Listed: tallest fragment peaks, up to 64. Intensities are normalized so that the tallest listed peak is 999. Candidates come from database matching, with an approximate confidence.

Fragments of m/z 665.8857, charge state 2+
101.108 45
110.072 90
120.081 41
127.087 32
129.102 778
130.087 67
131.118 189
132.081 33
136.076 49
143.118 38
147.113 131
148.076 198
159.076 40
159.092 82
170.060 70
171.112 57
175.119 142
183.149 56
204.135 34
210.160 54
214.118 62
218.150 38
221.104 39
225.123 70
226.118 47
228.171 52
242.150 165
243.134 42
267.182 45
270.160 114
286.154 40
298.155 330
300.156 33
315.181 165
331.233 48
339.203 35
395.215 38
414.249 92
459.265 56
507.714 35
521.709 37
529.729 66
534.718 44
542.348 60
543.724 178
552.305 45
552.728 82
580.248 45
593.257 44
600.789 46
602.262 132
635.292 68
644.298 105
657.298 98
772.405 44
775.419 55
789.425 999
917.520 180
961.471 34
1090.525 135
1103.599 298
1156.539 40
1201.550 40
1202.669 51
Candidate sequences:
1. KVWKPQLFER (confidence 99%)
Share of listed intensity explained: 35%
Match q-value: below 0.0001
Neutral mass: 1329.757 Da
What each peak is: 101.108: a(1)+; 120.081: imm F; 159.092: imm W; 175.119: y(1)+; 210.160: b(2)-H2O+; 228.171: b(2)+; 286.154: y(2)-H2O+; 339.203: int. PQL; 395.215: y(6)++; 414.249: b(3)+; 459.265: y(7)++; 542.348: b(4)+; 552.305: y(8)++; 772.405: y(6)-NH3+; 789.425: y(6)+; 917.520: y(7)+; 1103.599: y(8)+; 1202.669: y(9)+

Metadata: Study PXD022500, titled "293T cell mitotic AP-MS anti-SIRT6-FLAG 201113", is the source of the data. Material from Homo sapiens was analysed. Sample conditions: strain: HEK293T; material: cells; treatment: paclitaxel (mitotic arrest); time: mitosis; medium: DMEM with 10% fetal bovine serum; extract: anti-FLAG immunoprecipitation, in-gel digest. The protein sample was treated with trypsin for digestion. Mass spectrometer Q Exactive HF, fragmentation HCD.